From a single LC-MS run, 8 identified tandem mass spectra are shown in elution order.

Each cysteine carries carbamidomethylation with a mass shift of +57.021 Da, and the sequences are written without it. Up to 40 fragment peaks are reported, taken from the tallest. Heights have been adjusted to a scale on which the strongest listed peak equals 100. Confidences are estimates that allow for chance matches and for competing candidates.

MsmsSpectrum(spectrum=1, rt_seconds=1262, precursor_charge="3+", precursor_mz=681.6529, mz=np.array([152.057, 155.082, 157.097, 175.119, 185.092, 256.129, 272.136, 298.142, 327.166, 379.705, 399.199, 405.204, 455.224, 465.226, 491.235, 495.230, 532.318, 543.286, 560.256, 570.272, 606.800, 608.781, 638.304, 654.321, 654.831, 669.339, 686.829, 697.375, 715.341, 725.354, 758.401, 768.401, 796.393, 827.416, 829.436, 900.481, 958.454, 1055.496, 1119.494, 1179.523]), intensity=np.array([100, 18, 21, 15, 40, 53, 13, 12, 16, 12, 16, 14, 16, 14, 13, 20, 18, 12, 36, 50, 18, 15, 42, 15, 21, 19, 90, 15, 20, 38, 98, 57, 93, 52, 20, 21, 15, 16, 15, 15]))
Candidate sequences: {"GGGGAGGVTGPPPDGM[+15.9949]TEGTAKR": "highly likely"}
Fragment annotation: {"175.12": "y1", "455.22": "y8++", "495.23": "b8-H2O", "532.32": "y5", "638.30": "y12++", "654.83": "y13-CH4SO++", "686.83": "y13++", "715.34": "y14++"}

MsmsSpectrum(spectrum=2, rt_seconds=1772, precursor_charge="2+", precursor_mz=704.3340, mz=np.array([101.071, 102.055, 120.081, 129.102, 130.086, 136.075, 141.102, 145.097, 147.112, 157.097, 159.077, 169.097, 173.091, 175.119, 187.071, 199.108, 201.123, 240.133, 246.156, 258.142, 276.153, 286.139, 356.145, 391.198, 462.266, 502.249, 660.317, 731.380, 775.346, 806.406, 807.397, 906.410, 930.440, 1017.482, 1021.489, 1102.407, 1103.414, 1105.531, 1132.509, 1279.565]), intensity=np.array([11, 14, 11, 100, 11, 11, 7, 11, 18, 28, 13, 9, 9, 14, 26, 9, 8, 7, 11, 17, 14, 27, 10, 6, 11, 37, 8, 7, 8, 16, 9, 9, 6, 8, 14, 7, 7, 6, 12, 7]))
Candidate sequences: {"KFDEIDSAPEEK": "almost certain"}
Fragment annotation: {"102.06": "imm(E)", "120.08": "imm(F)", "129.10": "y1-H2O", "130.09": "y1-NH3", "147.11": "y1", "258.14": "y2-H2O", "276.15": "y2", "356.15": "PEE internal", "391.20": "b3", "502.25": "y4", "660.32": "y6", "775.35": "y7", "906.41": "b8", "1017.48": "y9", "1132.51": "b10", "1279.57": "y11"}

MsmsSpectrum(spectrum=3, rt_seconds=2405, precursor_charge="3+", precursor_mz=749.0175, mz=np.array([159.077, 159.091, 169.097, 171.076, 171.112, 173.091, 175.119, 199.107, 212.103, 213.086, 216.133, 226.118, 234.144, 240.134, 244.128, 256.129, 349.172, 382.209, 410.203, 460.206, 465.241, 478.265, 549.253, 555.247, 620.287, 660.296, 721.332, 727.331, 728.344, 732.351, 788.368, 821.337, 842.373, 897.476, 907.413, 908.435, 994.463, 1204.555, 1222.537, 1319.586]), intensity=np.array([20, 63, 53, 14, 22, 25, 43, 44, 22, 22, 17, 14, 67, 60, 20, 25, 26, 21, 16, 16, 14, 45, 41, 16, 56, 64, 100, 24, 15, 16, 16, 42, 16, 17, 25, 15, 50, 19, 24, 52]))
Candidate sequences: {"AATPAASTPGTPGGNSWTAAEDSK": "highly likely"}
Fragment annotation: {"159.08": "AS internal", "159.09": "imm(W)", "169.10": "PA internal", "171.11": "TP-CO internal", "173.09": "AT internal", "199.11": "TP internal", "212.10": "PGG internal", "216.13": "a3", "226.12": "b3-H2O", "234.14": "y2", "240.13": "PAA internal", "244.13": "b3", "256.13": "TPG internal", "349.17": "y3", "410.20": "PGTPG internal", "460.21": "y4-H2O", "465.24": "b6-H2O", "549.25": "y5", "620.29": "y6", "660.30": "y13++", "721.33": "y7", "907.41": "y8", "1222.54": "y12", "1319.59": "y13"}

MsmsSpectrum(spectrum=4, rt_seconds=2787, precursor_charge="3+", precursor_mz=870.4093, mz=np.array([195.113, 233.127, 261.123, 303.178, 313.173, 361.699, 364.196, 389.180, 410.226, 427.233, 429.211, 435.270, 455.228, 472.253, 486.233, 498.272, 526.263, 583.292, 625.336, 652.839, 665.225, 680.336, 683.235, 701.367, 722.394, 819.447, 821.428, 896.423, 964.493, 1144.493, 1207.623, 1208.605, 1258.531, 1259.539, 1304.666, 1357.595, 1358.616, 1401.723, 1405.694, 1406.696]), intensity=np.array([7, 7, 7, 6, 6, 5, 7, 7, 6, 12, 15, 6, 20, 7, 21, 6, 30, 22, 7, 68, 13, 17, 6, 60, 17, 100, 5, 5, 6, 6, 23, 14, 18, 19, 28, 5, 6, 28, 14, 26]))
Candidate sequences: {"M[+15.9949]M[+15.9949]ADTTPPPYAPPPYQPPPPQQR": "highly likely"}
Fragment annotation: {"195.11": "PP internal", "233.13": "PY-CO internal", "261.12": "PY internal", "303.18": "y2", "313.17": "y5++", "361.70": "y6++", "389.18": "PYQ internal", "410.23": "y7++", "429.21": "PPYA internal", "455.23": "PPPY internal", "486.23": "PPYQ internal", "526.26": "PPPYA internal", "625.34": "y5", "652.84": "y11++", "665.23": "b6-H2O", "680.34": "PPPYQP internal", "683.24": "b6", "701.37": "y12++", "722.39": "y6", "819.45": "y7", "1144.49": "b11-CH4SO", "1207.62": "y10", "1304.67": "y11", "1401.72": "y12"}

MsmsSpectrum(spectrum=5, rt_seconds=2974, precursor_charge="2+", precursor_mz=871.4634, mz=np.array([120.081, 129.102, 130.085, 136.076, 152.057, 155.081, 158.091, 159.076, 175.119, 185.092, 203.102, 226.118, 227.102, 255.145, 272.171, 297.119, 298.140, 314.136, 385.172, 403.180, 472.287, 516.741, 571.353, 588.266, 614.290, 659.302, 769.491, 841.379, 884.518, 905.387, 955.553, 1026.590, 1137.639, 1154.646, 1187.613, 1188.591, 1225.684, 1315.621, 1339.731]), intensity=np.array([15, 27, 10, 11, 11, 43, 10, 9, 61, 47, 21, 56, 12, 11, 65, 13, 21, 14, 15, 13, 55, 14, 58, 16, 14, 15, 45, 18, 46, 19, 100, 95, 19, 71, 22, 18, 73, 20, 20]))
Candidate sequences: {"TTEANAQAADVVVTVPR": "highly likely"}
Fragment annotation: {"158.09": "y1-NH3", "175.12": "y1", "185.09": "b2-H2O", "203.10": "b2", "255.15": "y2-NH3", "272.17": "y2", "314.14": "b3-H2O", "385.17": "b4-H2O", "403.18": "b4", "472.29": "y4", "571.35": "y5", "588.27": "b6", "769.49": "y7", "884.52": "y8", "955.55": "y9", "1026.59": "y10", "1154.65": "y11", "1225.68": "y12", "1339.73": "y13"}

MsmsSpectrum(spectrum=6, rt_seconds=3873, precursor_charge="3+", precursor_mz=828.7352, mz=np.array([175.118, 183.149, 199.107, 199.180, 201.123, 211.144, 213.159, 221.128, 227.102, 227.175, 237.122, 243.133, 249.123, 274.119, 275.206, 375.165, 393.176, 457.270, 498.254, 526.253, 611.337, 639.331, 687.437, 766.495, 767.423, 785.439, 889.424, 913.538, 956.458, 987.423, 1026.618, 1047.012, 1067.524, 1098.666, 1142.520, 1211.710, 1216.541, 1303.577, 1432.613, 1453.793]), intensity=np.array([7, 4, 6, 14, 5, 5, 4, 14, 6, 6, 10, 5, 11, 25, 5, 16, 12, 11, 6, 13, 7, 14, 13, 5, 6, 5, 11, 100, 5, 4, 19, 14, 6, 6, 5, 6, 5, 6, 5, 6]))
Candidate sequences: {"GSFTYDDSGTGANNALPEEGLLKK": "highly likely"}
Fragment annotation: {"183.15": "LP-CO internal", "199.11": "PE-CO internal", "199.18": "LL-CO internal", "211.14": "LP internal", "221.13": "FT-CO internal", "227.10": "PE internal", "227.18": "LL internal", "249.12": "FT internal", "274.12": "b3-H2O", "275.21": "y2", "375.17": "b4-H2O", "393.18": "b4", "457.27": "y8++", "526.25": "PEEGL internal", "639.33": "PEEGLL internal", "687.44": "y6", "913.54": "y8", "956.46": "y19-NH3++", "1026.62": "y9", "1211.71": "y11", "1453.79": "y14"}

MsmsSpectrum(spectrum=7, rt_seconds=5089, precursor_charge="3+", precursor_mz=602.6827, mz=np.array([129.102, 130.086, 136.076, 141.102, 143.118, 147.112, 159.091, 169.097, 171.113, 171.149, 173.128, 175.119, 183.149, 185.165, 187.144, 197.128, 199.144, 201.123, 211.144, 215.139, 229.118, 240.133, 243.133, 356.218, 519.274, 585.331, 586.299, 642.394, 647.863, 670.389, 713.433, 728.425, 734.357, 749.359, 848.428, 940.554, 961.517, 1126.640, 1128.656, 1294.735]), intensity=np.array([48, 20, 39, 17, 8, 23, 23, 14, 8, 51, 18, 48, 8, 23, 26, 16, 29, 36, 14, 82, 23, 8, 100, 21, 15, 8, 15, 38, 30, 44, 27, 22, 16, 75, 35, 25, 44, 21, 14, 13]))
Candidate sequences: {"VVEIAPAWNLAPELRK": "highly likely"}
Fragment annotation: {"129.10": "y1-H2O", "130.09": "y1-NH3", "147.11": "y1", "159.09": "imm(W)", "171.15": "a2", "199.14": "b2", "240.13": "APA internal", "642.39": "y5", "647.86": "y11++", "713.43": "y6", "940.55": "y8", "1126.64": "y9", "1294.74": "y11"}

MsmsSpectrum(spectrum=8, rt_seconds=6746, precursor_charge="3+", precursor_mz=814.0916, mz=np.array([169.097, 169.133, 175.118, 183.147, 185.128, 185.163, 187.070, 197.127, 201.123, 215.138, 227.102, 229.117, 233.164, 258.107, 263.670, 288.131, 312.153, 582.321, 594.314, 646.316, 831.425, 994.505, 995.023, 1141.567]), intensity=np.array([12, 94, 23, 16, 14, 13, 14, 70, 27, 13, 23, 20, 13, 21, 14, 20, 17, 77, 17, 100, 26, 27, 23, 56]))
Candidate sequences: {"AGEPVFSAIVNTLFYGKPPSM[+15.9949]AK": "highly likely"}
Fragment annotation: {"201.12": "y2-NH3", "258.11": "b3", "582.32": "y6-CH4SO", "646.32": "y6", "831.43": "y8", "994.51": "y9", "995.02": "b19++", "1141.57": "y10"}

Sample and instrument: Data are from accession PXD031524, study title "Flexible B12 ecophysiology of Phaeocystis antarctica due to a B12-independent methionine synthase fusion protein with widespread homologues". Taxon: Phaeocystis antarctica. Protease used: trypsin. The spectra were recorded on Q Exactive.